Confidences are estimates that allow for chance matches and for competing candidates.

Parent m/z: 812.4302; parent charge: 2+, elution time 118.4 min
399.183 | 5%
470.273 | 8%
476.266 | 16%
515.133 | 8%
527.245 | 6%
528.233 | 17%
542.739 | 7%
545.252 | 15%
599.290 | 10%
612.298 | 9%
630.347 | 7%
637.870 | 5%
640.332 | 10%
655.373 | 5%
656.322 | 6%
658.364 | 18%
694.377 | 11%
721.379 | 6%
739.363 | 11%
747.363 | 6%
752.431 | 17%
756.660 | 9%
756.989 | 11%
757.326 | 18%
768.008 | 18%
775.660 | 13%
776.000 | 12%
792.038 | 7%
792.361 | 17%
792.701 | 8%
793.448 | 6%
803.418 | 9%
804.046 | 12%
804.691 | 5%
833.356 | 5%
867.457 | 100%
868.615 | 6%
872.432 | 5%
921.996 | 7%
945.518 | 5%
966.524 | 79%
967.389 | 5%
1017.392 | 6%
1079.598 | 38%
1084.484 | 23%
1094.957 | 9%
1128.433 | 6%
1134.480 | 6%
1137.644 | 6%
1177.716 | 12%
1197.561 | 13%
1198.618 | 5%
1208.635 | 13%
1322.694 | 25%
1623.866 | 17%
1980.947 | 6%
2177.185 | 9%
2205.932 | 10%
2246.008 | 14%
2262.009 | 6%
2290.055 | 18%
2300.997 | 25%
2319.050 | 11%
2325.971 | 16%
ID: STLNELVDYITISR
Reliability: very likely, 90%
Runners-up: none found
Mods: none | Theoretical neutral mass: 1622.8516 Da | Intensity explained: 40% | Bonds covered: 6 of 13 | Source protein: Serine/threonine-protein phosphatase 2A 56 kDa regulatory subunit epsilon isoform (PPP2R5E, Q16537) | Organism: Homo sapiens | Neutral mass: 1622.846 Da
Fragment assignments: y6 = 752.431 | y7 = 867.457 | y8 = 966.524 | y9 = 1079.598 | y10 = 1208.635 | y11 = 1322.694 | b5 = 545.252 | b8 = 872.432 | b4-NH3 = 399.183 | b5-H2O = 527.245 | b5-NH3 = 528.233 | b6-H2O = 640.332 | precursor-H2O^2 = 803.418

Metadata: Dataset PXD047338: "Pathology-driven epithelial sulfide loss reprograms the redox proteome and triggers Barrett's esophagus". The specimen is from Homo sapiens. Sample details: material: esophageal biopsy. Digest: trypsin. MS used: timsTOF Pro 2.